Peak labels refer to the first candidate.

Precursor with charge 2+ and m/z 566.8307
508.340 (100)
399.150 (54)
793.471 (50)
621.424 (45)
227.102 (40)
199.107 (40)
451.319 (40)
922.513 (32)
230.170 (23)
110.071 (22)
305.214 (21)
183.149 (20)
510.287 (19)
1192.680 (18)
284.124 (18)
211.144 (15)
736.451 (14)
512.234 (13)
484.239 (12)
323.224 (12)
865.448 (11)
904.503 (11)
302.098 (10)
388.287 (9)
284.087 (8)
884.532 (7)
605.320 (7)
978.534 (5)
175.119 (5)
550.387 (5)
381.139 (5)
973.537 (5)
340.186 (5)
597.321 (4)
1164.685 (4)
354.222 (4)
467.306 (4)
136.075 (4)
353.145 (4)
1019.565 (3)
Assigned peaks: 508.340 (y2) | 399.150 (PEGD internal) | 793.471 (y5) | 621.424 (y3) | 227.102 (PE internal) | 199.107 (PE-CO internal) | 451.319 (y1) | 922.513 (y6) | 305.214 (intact tag) | 183.149 (a2) | 510.287 (y7^2+) | 284.124 (PEG internal) | 211.144 (b2) | 736.451 (y4) | 512.234 (b5) | 484.239 (a5) | 904.503 (y6-H2O) | 302.098 (EGD internal) | 284.087 (EGD-H2O internal) | 340.186 (b3) | 1019.565 (y7)
First choice: LPEGDLGK[TMTpro]
Match probability: 99%
Mods: a TMTpro tag on K8
Chemical formula: C44[13C]7H86N10[15N]2O16
Calculated mass: 1131.6460 Da
Mass error: +0.7 ppm
Share of listed intensity explained: 78%
Backbone bonds with an ion: 7 of 7
Protein: Eukaryotic translation initiation factor 5A-1 (Eif5a, P63242)
Precursor neutral mass: 1131.647 Da
Order not fixed by the main ion series: none

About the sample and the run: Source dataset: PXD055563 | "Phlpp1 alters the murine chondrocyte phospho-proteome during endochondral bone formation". Material from Mus musculus was analysed. The sample: material: chondrocytes; extract: total protein (unenriched); fraction: 02. Digestion was done with trypsin. Run on Orbitrap Fusion Lumos.